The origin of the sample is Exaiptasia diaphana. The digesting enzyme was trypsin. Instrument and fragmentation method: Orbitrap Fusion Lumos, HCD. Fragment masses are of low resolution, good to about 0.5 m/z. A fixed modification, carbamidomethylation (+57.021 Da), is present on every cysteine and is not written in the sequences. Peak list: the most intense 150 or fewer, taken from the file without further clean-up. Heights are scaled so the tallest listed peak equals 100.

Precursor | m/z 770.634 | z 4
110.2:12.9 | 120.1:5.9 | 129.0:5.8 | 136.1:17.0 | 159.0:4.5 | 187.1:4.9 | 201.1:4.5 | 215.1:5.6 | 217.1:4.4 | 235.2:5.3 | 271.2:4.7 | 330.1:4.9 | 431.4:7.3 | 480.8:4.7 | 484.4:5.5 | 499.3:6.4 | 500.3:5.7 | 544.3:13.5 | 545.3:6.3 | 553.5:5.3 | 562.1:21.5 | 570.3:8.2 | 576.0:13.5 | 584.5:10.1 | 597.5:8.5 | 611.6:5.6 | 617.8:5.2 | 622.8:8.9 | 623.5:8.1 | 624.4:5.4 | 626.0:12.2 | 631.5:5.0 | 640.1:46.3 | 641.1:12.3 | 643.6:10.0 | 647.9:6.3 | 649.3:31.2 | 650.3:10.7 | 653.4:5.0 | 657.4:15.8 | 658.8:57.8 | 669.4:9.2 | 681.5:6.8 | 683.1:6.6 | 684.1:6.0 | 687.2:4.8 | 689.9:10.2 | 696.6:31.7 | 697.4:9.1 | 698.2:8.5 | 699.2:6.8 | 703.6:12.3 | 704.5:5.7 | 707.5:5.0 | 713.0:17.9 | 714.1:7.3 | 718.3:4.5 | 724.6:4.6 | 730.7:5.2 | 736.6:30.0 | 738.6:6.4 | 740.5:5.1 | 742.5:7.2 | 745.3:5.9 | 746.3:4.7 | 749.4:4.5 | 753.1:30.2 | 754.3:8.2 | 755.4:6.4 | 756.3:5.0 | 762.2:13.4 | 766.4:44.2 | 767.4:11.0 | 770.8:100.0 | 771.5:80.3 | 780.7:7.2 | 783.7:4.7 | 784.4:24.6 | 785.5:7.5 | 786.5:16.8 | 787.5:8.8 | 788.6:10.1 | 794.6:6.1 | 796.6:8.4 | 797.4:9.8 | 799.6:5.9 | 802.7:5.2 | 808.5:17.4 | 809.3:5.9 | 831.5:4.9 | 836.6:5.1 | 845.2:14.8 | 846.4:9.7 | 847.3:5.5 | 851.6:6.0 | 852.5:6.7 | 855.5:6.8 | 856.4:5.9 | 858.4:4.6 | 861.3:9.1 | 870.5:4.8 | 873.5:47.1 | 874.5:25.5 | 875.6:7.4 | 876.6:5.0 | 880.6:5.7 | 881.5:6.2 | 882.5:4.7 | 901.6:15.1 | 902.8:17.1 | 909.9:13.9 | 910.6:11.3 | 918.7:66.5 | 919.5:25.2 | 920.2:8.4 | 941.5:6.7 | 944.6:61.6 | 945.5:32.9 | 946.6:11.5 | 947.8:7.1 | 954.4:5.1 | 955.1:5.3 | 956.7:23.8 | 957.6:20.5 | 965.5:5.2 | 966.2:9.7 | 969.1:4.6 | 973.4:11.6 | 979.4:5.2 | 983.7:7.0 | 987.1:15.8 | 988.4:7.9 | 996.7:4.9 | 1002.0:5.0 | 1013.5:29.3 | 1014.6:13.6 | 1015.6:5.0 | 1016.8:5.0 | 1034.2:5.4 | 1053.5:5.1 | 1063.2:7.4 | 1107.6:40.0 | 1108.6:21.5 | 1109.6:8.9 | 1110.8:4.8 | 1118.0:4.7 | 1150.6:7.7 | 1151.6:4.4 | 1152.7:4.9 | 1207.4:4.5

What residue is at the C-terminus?
It is arginine (R).

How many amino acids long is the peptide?
The peptide is 27 residues long.

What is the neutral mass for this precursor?
The calculation (m/z − 1.00728) × 4 returns 3078.507 Da.

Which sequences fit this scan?
- NRLDAVDATGHQLISEDHYASELIQQR, 99%

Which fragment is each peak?
- 110.2: H immonium
- 136.1: Y immonium
- 271.2: b2
- 431.4: y3
- 499.3: b4
- 544.3: y4
- 545.3: y4 isotope
- 570.3: b5
- 576.0: b11^2+
- 640.1: b12^2+
- 657.4: y5
- 669.4: b6
- 696.6: b13^2+
- 753.1: b14^2+
- 784.4: b7
- 785.5: b7 isotope
- 786.5: y6
- 787.5: y6 isotope
- 788.6: y13^2+
- 796.6: b15^2+
- 845.2: y14^2+
- 861.3: b16^2+ or y23^3+
- 873.5: y7
- 874.5: y7 isotope
- 901.6: y15^2+
- 918.7: b17^2+
- 944.6: y8
- 945.5: y8 isotope
- 956.7: y16-H2O^2+ or b9
- 965.5: y16^2+
- 987.1: b18^2+
- 1013.5: b10
- 1014.6: b10 isotope
- 1034.2: y17^2+
- 1107.6: y9
- 1108.6: y9 isotope
- 1150.6: b11
- 1151.6: b11 isotope

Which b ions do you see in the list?
b2, b4, b5, b6, b7, b10, b11, b12, b13, b14, b15, b17 and b18.